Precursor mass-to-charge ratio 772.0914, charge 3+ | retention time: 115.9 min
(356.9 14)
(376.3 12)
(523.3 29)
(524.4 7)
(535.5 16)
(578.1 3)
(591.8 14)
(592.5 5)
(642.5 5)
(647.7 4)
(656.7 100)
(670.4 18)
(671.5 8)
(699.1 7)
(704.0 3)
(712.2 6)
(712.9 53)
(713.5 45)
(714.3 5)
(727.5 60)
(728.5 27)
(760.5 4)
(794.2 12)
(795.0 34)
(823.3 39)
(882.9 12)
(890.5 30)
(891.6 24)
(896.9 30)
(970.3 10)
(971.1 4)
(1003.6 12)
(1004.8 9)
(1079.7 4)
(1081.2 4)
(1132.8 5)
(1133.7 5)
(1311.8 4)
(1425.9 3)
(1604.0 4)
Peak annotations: 376.3 = y1, 523.3 = y2, 670.4 = y3, 727.5 = y4, 890.5 = y5, 1003.6 = y6, 1132.8 = y7, 356.9 = b4^2+, 535.5 = b7^2+, 591.8 = b8^2+, 1311.8 = b9, 656.7 = b9^2+, 712.9 = b10^2+, 794.2 = b11^2+, 823.3 = b12^2+, 896.9 = b13^2+, 970.3 = b14^2+, 704.0 = b10-18^2+, 524.4 = y2 M+1, 671.5 = y3 M+1, 728.5 = y4 M+1, 1004.8 = y6 M+1
What it could be:
#1 (tmt)-RPNDQTQLELYGFFK(tmt), 99%
Modifications: a TMT 6/10/11-plex tag on the N-terminus and a TMT 6/10/11-plex tag on K15; Error: +0.0 ppm; Explained intensity: 74%; Bond coverage: 9 of 14; From protein: Acyl-CoA-binding protein (PAPYR_9084, A0ABQ8U9A5); Taxon: Paratrimastix pyriformis

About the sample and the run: The sample was obtained from Paratrimastix pyriformis. Recorded for this sample: material: cells; tmt channels: differential centrifugation subcellular fractions (LOPIT). Protease for the digest: trypsin. Spectra were recorded on Orbitrap Fusion using CID fragmentation. Low-resolution MS/MS; allow 0.5 m/z on fragment masses.